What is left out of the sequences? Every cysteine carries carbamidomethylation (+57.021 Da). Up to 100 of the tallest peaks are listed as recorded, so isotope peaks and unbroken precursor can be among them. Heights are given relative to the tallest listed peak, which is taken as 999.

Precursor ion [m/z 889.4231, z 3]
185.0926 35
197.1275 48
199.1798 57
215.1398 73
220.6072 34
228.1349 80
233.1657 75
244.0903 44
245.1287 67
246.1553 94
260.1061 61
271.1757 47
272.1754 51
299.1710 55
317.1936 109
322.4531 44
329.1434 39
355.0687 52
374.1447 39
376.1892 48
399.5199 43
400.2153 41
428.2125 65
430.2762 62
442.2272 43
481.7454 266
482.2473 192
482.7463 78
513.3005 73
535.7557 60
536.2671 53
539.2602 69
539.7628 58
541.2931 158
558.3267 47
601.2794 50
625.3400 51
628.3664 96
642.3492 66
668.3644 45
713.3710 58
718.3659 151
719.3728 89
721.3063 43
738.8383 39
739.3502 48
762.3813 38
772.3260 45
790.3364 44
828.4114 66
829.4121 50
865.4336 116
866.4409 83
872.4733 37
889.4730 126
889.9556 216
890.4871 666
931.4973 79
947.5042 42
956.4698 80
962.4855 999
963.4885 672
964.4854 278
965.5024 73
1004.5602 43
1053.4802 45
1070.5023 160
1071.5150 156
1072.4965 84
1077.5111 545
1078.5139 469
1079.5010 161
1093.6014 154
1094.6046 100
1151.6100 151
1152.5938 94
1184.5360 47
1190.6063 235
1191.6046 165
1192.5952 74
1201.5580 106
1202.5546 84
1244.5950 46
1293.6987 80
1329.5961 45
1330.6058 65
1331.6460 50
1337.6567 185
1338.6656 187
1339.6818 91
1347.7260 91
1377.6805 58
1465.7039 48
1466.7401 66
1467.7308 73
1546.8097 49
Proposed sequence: VGAAELTADQNMQFIDPFCQIAAR, probability 0.99
PTMs: only the fixed ones | Calculated mass: 2665.2629 Da | Precursor mass error: -5.8 ppm | Matched intensity: 65% | Backbone bonds with an ion: 20 of 23 | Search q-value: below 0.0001 | Measured neutral mass: 2665.247 Da
Annotation: 197.1275 (internal-LT-H2O), 215.1398 (internal-LT), 228.1349 (b3+), 244.0903 (internal-DQ), 245.1287 (internal-PF), 246.1553 (y2+), 260.1061 (internal-MQ), 271.1757 (a4+), 299.1710 (b4+), 317.1936 (y3+), 329.1434 (internal-GAAE), 400.2153 (a5+), 428.2125 (b5+), 430.2762 (y4+), 481.7454 (y8++), 482.2473 (y8++ M+1), 482.7463 (y8++ M+2), 513.3005 (a6+), 539.2602 (y9++), 539.7628 (y9++ M+1), 541.2931 (b6+), 558.3267 (y5+), 642.3492 (b7+), 713.3710 (b8+), 718.3659 (y6+), 719.3728 (y6+ M+1), 828.4114 (b9+), 829.4121 (b9+ M+1), 865.4336 (y7+), 866.4409 (y7+ M+1), 956.4698 (b10+), 962.4855 (y8+), 963.4885 (y8+ M+1), 964.4854 (y8+ M+2), 1053.4802 (b11-NH3+), 1070.5023 (b11+), 1071.5150 (b11+ M+1), 1077.5111 (y9+), 1078.5139 (y9+ M+1), 1184.5360 (y20++), 1190.6063 (y10+), 1191.6046 (y10+ M+1), 1201.5580 (b12+), 1202.5546 (b12+ M+1), 1329.5961 (b13+), 1330.6058 (b13+ M+1), 1337.6567 (y11+), 1338.6656 (y11+ M+1), 1465.7039 (y12+)

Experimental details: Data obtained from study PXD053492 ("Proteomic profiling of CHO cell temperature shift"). Species sampled: Cricetulus griseus. Sample conditions: strain: CHO-K1 (monoclonal antibody producing); material: cells; medium: SFM-II; treatment: temperature shift to 31 °C. Proteins were cut into peptides with trypsin. Which instrument and fragmentation? Orbitrap Eclipse and HCD.